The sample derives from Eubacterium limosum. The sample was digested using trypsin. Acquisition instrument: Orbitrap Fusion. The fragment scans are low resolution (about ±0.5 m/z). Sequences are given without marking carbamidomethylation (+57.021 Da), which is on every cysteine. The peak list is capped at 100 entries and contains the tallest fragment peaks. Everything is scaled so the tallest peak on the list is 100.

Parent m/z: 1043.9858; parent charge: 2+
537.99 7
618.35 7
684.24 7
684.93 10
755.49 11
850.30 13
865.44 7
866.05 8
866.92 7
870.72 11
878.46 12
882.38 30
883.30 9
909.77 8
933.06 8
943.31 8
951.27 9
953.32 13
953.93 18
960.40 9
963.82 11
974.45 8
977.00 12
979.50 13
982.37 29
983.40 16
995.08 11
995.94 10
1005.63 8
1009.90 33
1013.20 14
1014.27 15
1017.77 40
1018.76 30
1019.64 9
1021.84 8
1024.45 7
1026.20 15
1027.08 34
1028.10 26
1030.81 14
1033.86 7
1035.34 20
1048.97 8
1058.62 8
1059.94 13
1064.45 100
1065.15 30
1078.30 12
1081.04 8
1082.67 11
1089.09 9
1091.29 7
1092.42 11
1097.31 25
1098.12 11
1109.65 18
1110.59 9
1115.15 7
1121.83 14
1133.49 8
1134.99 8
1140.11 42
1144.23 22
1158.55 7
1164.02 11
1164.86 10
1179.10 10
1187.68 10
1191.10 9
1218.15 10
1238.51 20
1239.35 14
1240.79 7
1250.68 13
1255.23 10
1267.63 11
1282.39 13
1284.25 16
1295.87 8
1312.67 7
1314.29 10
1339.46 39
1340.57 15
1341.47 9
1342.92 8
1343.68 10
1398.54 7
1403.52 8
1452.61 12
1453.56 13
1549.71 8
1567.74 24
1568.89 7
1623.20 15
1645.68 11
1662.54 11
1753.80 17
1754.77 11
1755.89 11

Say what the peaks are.
- 1064.45: a9
- 1339.46: y11
- 882.38: y7
- 1567.74: y13
- 1238.51: y10
- 1109.65: y9
- 1753.80: y15
- 1340.57: y11 iso1
- 1239.35: y10 iso1
- 1453.56: y12 iso1
- 1452.61: y12
- 1092.42: b9
- 1754.77: y15 iso1
- 1645.68: b14-NH3
- 1110.59: y9 iso1
- 883.30: y7 iso1
- 960.40: b8-H2O
- 1549.71: b13 or y13-H2O
- 865.44: y7-NH3
- 1568.89: y13 iso1

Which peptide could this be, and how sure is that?
#1 WFGEDITENINTELKDY, probability 0.99

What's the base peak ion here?
The peak at m/z 1064.45 is assigned to a9, which represents the first 9 residues (WFGEDITEN), charge 1+, minus CO.

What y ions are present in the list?
y7, y9, y10, y11, y12, y13 and y15.